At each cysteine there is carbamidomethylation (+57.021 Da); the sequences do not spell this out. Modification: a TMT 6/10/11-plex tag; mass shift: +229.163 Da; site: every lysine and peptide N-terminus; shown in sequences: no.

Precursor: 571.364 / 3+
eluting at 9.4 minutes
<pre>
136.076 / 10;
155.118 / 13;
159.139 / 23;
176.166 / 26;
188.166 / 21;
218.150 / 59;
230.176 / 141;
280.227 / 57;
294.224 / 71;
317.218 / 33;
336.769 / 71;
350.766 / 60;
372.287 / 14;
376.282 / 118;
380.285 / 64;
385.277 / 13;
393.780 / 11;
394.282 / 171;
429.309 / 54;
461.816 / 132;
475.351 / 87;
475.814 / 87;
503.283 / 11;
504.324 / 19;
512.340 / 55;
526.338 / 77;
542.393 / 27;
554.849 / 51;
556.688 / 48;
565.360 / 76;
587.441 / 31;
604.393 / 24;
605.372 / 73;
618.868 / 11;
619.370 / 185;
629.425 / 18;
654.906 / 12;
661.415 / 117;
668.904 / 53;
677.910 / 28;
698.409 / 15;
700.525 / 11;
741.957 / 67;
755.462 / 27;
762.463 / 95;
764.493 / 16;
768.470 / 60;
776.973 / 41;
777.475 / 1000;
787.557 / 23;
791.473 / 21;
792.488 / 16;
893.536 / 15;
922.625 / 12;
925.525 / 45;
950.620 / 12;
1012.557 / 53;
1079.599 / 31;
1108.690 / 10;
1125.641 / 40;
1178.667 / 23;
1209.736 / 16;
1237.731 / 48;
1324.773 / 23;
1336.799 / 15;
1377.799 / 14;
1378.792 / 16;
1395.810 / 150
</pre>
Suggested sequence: KLSYTGEVK, probability 0.99
Modified residues: only the fixed ones
Elemental formula: C70[13C]12H137N14[15N]3O21
Calculated mass: 1711.0489 Da
Matched intensity: 39%
Backbone bonds with an ion: 8 of 8
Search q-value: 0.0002
Stretches of unproven order: none
Peaks accounted for: 136.076 (immonium Y) | 294.224 (b1++) | 350.766 (b2++) | 376.282 (y1+) | 385.277 (b3-H2O++) | 394.282 (b3++) | 475.351 (y2+) | 475.814 (b4++) | 526.338 (b5++) | 554.849 (b6++) | 565.360 (prec-H2O+++) | 587.441 (b1+) | 604.393 (y3+) | 619.370 (b7++) | 661.415 (y4+) | 668.904 (b8++) | 700.525 (b2+) | 762.463 (y5+) | 787.557 (b3+) | 922.625 (a4+) | 925.525 (y6+) | 950.620 (b4+) | 1012.557 (y7+) | 1108.690 (b6+) | 1125.641 (y8+) | 1209.736 (a7+) | 1237.731 (b7+) | 1336.799 (b8+)

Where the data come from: The sample material stems from Escherichia coli. Digestion protease: trypsin. How were the spectra acquired? On Orbitrap Fusion, using HCD.